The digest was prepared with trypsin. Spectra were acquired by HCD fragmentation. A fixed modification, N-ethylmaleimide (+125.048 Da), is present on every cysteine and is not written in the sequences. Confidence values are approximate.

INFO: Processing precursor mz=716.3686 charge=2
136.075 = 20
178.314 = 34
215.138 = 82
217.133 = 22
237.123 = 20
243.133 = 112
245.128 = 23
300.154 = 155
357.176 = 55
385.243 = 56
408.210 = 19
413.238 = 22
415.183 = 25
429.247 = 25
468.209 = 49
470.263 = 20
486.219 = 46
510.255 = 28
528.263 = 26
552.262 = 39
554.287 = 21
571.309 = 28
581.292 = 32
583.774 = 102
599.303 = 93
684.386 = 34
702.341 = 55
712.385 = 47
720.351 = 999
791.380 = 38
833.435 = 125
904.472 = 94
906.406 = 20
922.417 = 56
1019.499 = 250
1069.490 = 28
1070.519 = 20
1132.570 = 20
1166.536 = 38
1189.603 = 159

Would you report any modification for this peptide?
Nope.

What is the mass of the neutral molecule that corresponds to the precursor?
1430.723 Da, obtained as 2 × (m/z − 1.00728).

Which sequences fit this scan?
1. LEGLDAIPAGSSSSK: confident

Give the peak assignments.
215.138 (a2); 243.133 (b2); 300.154 (b3); 357.176 (int(GLDA)); 385.243 (a4); 408.210 (y4); 413.238 (b4); 415.183 (int(EGLD)); 510.255 (y11²⁺); 528.263 (b5); 552.262 (y6); 571.309 (a6); 581.292 (b6-H2O); 599.303 (b6); 702.341 (y8-H2O); 712.385 (b7); 720.351 (y8); 833.435 (y9); 904.472 (y10); 1019.499 (y11); 1132.570 (y12); 1189.603 (y13)

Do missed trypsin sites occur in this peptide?
Zero.